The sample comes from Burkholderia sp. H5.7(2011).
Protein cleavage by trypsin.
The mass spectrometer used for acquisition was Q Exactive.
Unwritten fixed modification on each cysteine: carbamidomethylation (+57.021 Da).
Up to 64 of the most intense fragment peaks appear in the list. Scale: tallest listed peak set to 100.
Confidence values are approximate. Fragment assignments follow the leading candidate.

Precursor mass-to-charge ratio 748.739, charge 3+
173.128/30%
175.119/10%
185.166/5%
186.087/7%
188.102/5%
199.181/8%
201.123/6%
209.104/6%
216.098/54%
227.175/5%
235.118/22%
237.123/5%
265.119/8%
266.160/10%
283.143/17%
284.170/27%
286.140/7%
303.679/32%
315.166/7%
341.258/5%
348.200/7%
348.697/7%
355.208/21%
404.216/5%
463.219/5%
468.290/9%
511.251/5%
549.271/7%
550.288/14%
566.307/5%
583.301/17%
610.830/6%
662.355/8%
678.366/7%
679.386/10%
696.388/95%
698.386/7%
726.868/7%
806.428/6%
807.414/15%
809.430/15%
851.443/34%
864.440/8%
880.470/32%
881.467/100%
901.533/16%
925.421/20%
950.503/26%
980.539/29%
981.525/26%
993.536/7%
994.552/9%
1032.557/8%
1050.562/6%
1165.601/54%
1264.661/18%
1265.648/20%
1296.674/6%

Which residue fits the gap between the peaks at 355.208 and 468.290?
Peak-to-peak difference 113.082; matches leucine or isoleucine (L/I), residue mass 113.084.

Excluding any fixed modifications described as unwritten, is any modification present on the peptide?
No, none.

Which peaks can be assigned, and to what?
* 284.170 = y(2)
* 355.208 = y(3)
* 468.290 = y(4)
* 696.388 = y(6)
* 348.697 = y(6)^2
* 881.467 = y(8)
* 980.539 = y(9)
* 216.098 = b(2)
* 315.166 = b(3)
* 549.271 = b(5)
* 662.355 = b(6)
* 809.430 = b(7)
* 880.470 = b(8)
* 993.536 = b(9)
* 1050.562 = b(10)
* 1165.601 = b(11)
* 583.301 = b(11)^2
* 1264.661 = b(12)
* 266.160 = y(2)-H2O
* 807.414 = y(7)-NH3
* 404.216 = y(7)-NH3^2
* 864.440 = y(8)-NH3
* 1032.557 = b(10)-H2O
* 188.102 = a(2)
* 186.087 = internal GQ
* 209.104 = internal AH
* 235.118 = internal PH
* 286.140 = internal IGD
* 348.200 = internal PHI
* 566.307 = internal PHIFA
* 679.386 = internal PHIFAI

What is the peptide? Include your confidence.
TNVPHIFAIGDVVGQPMLAHK
Posterior probability: 0.99

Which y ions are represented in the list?
y2, y3, y4, y6, y8 and y9.

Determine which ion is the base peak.
Ion: y(8). m/z: 881.467. Corresponds to the last 8 residues (GQPMLAHK), charge 1+.